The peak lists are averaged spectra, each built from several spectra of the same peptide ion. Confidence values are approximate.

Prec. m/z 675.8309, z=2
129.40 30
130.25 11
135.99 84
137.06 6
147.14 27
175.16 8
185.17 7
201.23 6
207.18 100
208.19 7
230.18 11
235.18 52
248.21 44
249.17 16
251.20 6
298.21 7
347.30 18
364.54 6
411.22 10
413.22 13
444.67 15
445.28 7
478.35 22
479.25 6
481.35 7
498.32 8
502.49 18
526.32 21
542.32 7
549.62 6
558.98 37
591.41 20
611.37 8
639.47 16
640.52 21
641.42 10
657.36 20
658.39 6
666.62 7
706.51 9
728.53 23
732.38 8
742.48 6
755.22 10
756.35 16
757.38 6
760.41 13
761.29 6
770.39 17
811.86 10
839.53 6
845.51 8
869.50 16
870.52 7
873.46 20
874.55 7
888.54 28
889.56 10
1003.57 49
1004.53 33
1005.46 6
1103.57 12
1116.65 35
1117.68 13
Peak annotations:
m/z 135.99: imm. Y
m/z 147.14: y1
m/z 207.18: a2
m/z 230.18: y2-H2O
m/z 235.18: b2
m/z 248.21: y2
m/z 347.30: y3
m/z 445.28: b4-H2O
m/z 478.35: y4
m/z 479.25: y4 iso1
m/z 502.49: y8++
m/z 558.98: y9++
m/z 591.41: y5
m/z 640.52: y10++
m/z 728.53: y6
m/z 732.38: a6
m/z 742.48: b6-H2O
m/z 760.41: b6
m/z 761.29: b6 iso1
m/z 845.51: a7
m/z 873.46: b7
m/z 874.55: b7 iso1
m/z 888.54: y7
m/z 889.56: y7 iso1
m/z 1003.57: y8
m/z 1103.57: b9
m/z 1116.65: y9
m/z 1117.68: y9 iso1
Candidate peptides:
1) AYLDC[Carbamidomethyl]HLMVTK, probability 0.99
Mods: carbamidomethylation on C5 | Explained intensity: 64% | Bonds covered: 10 of 10 | Order taken from the database: none

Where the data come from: The material is from Zea mays. Peptide fragmentation: HCD. Fragment m/z values are accurate only to about 0.5.